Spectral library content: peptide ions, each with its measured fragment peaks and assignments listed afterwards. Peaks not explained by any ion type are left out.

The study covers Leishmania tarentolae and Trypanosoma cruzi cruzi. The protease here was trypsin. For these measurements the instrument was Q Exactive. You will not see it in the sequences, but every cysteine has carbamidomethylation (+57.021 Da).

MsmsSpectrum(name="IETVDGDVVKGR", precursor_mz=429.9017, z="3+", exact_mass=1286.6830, peak_mz=np.array([102.055, 112.088, 175.119, 215.139, 232.141, 243.134, 288.082, 316.151, 360.235, 365.714, 387.152, 423.229, 459.304, 472.762, 523.286, 558.373, 578.803, 730.423, 845.449, 944.513]), i=np.array([0.33, 0.04, 0.16, 0.89, 0.21, 0.39, 0.09, 0.07, 0.25, 0.11, 0.08, 0.15, 0.33, 0.06, 0.10, 0.25, 0.06, 0.38, 1.00, 0.11]), assignment=["immonium E", "immonium R-NH3", "y1", "a2", "y2", "b2", "internal DGD", "internal TVD", "y3", "y7(2+)", "internal VDGD", "y8(2+)", "y4", "y9(2+)", "y10(2+)", "y5", "y11-H2O(2+)", "y7", "y8", "y9"])
Assignment confidence: 99%

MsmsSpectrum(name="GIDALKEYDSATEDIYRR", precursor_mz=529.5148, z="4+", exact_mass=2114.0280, peak_mz=np.array([159.076, 171.112, 175.119, 187.072, 286.139, 304.186, 361.700, 476.745, 512.266, 549.264, 549.601, 555.781, 607.368, 613.295, 648.986, 694.822, 695.327, 750.344, 759.344, 759.846, 823.390]), i=np.array([0.19, 0.20, 0.22, 0.17, 0.12, 0.20, 0.08, 0.12, 0.10, 0.16, 0.32, 0.62, 0.12, 0.14, 0.29, 0.36, 0.41, 0.21, 0.73, 1.00, 0.46]), assignment=["internal SA", "b2", "y1", "internal DA", "b3", "y4(2+)", "y5(2+)", "y7(2+)", "y8(2+)", "y13(3+)", "y13(3+) M+1", "y9(2+)", "y4", "y10(2+)", "y16(3+)", "y11(2+)", "y11(2+) M+1", "y12-H2O(2+)", "y12(2+)", "y12(2+) M+1", "y13(2+)"])
Assignment confidence: 99%